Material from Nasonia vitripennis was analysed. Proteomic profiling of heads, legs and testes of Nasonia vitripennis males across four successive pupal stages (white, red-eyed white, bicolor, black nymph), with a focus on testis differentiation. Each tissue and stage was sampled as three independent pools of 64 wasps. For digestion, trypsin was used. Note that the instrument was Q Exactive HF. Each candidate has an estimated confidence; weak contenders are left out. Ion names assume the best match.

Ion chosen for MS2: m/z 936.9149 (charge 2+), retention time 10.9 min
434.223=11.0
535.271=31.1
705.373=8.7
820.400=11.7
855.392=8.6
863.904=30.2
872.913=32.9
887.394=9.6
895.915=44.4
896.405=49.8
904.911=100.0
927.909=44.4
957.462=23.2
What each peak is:
434.22,y4+
535.27,y5+ +T
705.37,y7+ +AV
820.40,y8+ +D
957.46,y9+ +H
904.91,precursor-CH4SO++
927.91,precursor-H2O++
What it could be: {"EAM[+15.9949]GVM[+15.9949]QHHDAVTGTEK": "highly likely, 90%"}
Calculated monoisotopic mass: 1871.8142 Da | Intensity explained: 57% | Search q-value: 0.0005 | Precursor neutral mass: 1871.815 Da